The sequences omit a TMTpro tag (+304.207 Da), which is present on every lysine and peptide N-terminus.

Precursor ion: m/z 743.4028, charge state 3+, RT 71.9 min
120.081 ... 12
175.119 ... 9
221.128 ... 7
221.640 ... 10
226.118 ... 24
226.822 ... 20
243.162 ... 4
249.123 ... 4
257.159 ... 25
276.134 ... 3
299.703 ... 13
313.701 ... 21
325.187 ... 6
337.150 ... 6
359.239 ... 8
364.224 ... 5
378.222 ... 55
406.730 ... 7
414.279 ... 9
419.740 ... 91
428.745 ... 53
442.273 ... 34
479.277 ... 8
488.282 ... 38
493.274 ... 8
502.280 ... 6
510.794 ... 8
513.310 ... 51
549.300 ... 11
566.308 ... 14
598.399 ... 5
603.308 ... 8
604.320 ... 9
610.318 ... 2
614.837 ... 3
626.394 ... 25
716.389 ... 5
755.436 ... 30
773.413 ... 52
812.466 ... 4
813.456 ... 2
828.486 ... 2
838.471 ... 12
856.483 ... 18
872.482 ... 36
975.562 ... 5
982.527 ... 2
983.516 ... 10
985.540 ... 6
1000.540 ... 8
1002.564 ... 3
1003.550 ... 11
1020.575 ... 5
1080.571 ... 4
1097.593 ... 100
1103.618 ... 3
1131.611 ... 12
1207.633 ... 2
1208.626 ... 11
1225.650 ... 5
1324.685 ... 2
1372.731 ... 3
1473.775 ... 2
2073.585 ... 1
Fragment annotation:
175.12: y(1)
359.24: y(3)
488.28: y(4)
603.31: y(5)
716.39: y(6)
773.41: y(7)
872.48: y(8)
1000.54: y(9)
1097.59: y(10)
549.30: y(10) 2+
1225.65: y(11)
1372.73: y(12)
1473.78: y(13)
442.27: b(1)
221.64: b(1) 2+
513.31: b(2)
257.16: b(2) 2+
626.39: b(3)
313.70: b(3) 2+
755.44: b(4)
378.22: b(4) 2+
856.48: b(5)
428.75: b(5) 2+
1003.55: b(6)
502.28: b(6) 2+
1131.61: b(7)
566.31: b(7) 2+
614.84: b(8) 2+
813.46: b(12) 2+
982.53: y(9)-H2O
983.52: y(9)-NH3
1080.57: y(10)-NH3
1207.63: y(11)-H2O
1208.63: y(11)-NH3
604.32: y(11)-H2O 2+
838.47: b(5)-H2O
419.74: b(5)-H2O 2+
985.54: b(6)-H2O
493.27: b(6)-H2O 2+
414.28: a(1)
598.40: a(3)
828.49: a(5)
975.56: a(6)
1103.62: a(7)
221.13: int. TF-CO
226.12: int. QP
249.12: int. TF
276.13: int. FQ
325.19: int. PQV
610.32: int. PQVGLD
120.08: imm F
Possible sequences:
#1 HALETFQPQVGLDEALR: 99%
Chemical formula: C93[13C]7H159N25[15N]2O30
Share of listed intensity explained: 91%
Bond coverage: 15 of 16
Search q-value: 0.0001
Source protein: Quinolinate synthase (nadA, Q6MH28)
Neutral mass: 2227.187 Da

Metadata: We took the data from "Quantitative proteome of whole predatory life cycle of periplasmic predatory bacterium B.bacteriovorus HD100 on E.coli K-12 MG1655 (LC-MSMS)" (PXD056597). The analysed material came from Bdellovibrio bacteriovorus HD100. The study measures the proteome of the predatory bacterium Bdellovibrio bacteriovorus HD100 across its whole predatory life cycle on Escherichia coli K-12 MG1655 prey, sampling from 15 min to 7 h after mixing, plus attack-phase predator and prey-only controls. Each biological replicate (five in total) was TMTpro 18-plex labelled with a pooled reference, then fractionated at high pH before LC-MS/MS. The proteins had been digested by trypsin. The instrument in this experiment was Orbitrap Fusion Lumos.